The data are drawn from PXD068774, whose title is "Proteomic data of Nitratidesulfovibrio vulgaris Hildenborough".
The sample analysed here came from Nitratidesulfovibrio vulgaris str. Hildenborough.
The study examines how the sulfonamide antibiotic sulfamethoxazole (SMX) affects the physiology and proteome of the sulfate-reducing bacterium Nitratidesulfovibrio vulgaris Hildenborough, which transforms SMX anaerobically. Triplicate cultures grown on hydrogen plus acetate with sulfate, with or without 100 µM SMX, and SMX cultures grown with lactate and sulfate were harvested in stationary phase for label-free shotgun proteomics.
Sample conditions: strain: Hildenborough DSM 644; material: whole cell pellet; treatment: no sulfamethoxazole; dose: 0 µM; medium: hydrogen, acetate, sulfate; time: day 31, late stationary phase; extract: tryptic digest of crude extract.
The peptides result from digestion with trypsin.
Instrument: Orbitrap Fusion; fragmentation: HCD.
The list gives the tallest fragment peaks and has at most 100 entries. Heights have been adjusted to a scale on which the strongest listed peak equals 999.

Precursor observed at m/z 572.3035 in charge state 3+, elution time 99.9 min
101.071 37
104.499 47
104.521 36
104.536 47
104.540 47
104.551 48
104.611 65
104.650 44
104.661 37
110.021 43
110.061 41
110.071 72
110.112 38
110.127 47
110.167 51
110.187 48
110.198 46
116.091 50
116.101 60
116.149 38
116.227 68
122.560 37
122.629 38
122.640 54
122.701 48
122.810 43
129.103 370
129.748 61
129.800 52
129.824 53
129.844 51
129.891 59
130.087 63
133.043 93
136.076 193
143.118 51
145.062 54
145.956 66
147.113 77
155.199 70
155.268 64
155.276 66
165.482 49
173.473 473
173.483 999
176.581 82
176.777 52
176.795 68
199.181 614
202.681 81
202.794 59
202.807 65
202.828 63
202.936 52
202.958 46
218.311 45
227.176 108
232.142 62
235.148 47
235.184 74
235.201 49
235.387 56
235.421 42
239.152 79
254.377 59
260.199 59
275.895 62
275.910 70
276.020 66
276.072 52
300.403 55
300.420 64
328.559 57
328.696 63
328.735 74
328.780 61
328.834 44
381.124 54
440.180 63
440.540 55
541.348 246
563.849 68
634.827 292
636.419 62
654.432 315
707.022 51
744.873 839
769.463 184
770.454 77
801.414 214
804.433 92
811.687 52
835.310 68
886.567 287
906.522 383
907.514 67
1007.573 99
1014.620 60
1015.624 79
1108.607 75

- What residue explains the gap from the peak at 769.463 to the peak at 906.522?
  Here the gap is 137.059, a match for histidine (H) with its residue mass of 137.059.

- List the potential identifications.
  #1 IIGYC[Carbamidomethyl]TTHDLPLVGR, probability 99%

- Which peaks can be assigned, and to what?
  110.071 immonium H, 133.043 immonium C(cam), 136.076 immonium Y, 199.181 a2, 227.176 b2, 232.142 y2, 381.124 int. GYC[Carbamidomethyl], 541.348 y5, 634.827 y11++, 654.432 y6, 744.873 y13++, 769.463 y7, 801.414 y14++, 906.522 y8, 1007.573 y9, 1108.607 y10

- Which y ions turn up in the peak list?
  y2, y5, y6, y7, y8, y9, y10, y11, y13 and y14.

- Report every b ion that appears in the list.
  b2.

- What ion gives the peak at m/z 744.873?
  Identity of m/z 744.873: y13++ - the last 13 residues (GYCTTHDLPLVGR), charge 2+.